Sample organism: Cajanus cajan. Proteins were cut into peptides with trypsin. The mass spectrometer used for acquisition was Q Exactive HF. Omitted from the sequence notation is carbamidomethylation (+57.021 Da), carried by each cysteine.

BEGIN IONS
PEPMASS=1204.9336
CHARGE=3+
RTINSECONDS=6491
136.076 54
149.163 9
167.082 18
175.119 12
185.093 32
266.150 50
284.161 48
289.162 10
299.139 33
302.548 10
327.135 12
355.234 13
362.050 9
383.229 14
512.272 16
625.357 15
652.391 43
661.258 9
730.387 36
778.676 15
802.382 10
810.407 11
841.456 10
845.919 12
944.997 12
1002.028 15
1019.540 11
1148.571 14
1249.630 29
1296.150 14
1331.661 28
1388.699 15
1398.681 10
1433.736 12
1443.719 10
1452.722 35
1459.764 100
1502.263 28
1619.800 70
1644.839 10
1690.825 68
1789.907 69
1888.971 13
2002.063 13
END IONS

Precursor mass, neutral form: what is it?
Neutral mass: 3611.779 Da; formula: (m/z − 1.00728) × 3.

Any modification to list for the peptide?
Modifications to report: none.

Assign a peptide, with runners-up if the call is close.
#1 YYPSVVELASNCDILVVACPLTEETHHIINR | almost certain

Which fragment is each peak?
m/z 175.119: y1
m/z 289.162: y2
m/z 652.391: y5
m/z 1019.540: y8
m/z 1249.630: y10
m/z 1459.764: y12
m/z 730.387: y12^2
m/z 1619.800: y13
m/z 810.407: y13^2
m/z 1690.825: y14
m/z 845.919: y14^2
m/z 1789.907: y15
m/z 1888.971: y16
m/z 944.997: y16^2
m/z 2002.063: y17
m/z 1296.150: y22^2
m/z 1331.661: y23^2
m/z 1452.722: y25^2
m/z 1502.263: y26^2
m/z 327.135: b2
m/z 1443.719: y25-H2O^2
m/z 299.139: a2
m/z 167.082: int PS-H2O
m/z 185.093: int PS
m/z 266.150: int PSV-H2O
m/z 284.161: int PSV
m/z 383.229: int PSVV
m/z 512.272: int PSVVE
m/z 625.357: int PSVVEL
m/z 136.076: imm Y